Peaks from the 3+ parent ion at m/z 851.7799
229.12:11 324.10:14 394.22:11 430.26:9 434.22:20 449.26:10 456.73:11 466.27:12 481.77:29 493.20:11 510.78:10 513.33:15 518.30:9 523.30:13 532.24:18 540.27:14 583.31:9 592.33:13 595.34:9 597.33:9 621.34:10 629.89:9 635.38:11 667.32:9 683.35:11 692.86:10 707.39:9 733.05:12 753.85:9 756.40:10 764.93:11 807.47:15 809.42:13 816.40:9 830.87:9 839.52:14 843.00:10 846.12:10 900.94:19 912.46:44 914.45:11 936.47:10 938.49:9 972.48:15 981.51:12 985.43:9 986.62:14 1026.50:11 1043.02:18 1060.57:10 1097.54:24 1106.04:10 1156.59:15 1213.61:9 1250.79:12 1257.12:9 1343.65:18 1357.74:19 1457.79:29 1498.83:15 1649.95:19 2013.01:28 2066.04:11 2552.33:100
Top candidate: KLDLAAAAAHTFFVANPMHLQMR
Confidence: probable, 90%
Mods: none; Molecular formula: C115H181N33O29S2; Monoisotopic mass: 2552.3144 Da; Mass error: +1.3 ppm; Share of listed intensity explained: 33%
Annotation:
912.46: y7
481.77: b10++
2013.01: y18
1097.54: y9
434.22: y3
1357.74: b13
1343.65: y11
1156.59: y21++
807.47: b9-H2O
523.30: b11-H2O++
733.05: y20+++
2066.04: y19-H2O
1026.50: y8
456.73: y7++
846.12: precursor-NH3+++
1060.57: b20++
595.34: b6-NH3
667.32: y5-NH3

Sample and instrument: The sample was obtained from Homo sapiens. The digest was prepared with trypsin. The data come from timsTOF Pro. Charge deconvolution was applied to those fragments whose charge was readable.